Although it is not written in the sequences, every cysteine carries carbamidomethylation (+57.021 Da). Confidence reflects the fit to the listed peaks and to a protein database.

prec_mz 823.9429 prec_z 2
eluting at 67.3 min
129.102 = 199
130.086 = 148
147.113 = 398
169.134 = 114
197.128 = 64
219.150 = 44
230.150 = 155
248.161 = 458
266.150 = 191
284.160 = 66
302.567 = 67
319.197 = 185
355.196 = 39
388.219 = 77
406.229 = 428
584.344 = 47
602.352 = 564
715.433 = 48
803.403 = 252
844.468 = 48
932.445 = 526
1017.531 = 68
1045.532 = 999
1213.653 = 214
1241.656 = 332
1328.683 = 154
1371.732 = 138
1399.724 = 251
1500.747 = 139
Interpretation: VFGDRIDEIPVSATK
ID confidence: 0.99
Alternatives: nothing close
Molecular formula: C73H119N19O24
Calculated monoisotopic mass: 1645.8675 Da
Matched intensity: 99%
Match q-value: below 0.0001
Measured neutral mass: 1645.871 Da
Residues whose order the peaks leave open: V1-D7, P10-V11
Interpreted peaks: 1045.532 (b9), 602.352 (y6), 932.445 (b8), 248.161 (y2), 406.229 (y4), 147.113 (y1), 1241.656 (b11), 803.403 (b7), 1399.724 (b13), 1213.653 (a11), 129.102 (y1-H2O), 266.150 (int PVS-H2O), 319.197 (y3), 230.150 (y2-H2O), 1328.683 (b12), 130.086 (y1-NH3), 1500.747 (b14), 1371.732 (a13), 169.134 (int PV-CO), 388.219 (y4-H2O), 1017.531 (a9), 284.160 (int PVS), 197.128 (int PV), 844.468 (y8), 715.433 (y7), 584.344 (y6-H2O), 219.150 (a2), 355.196 (int PVSA)

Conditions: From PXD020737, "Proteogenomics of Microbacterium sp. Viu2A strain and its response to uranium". The origin of the sample is Microbacterium sp. The sample: strain: Viu2A. Digestion of the proteins employed trypsin. MS instrument: Q Exactive HF.